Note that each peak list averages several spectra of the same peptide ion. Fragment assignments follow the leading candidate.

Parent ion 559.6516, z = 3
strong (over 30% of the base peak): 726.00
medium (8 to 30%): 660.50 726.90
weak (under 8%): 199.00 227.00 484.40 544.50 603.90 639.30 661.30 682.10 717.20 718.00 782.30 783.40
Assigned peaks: a2 at 199.00, b2 at 227.00, y11²⁺ at 603.90, y12²⁺ at 660.50, y13²⁺ at 726.00, y14²⁺ at 782.30
Likeliest peptide: IIMLTVHTENPLPAK (confidence 90%)
Molecular formula: C76H129N19O21S | Theoretical neutral mass: 1675.9331 Da | Share of listed intensity explained: 81% | Cleavages seen: 4 of 14 | Protein: Response regulator UvrY (uvrY, P0AED5) | Protein positions: 78-92 | Taxon: Escherichia coli | Order not fixed by the main ion series: T5-K15

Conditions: The sample was obtained from Escherichia coli. Note that fragmentation was by CID. Fragment masses are of low resolution, good to about 0.5 m/z.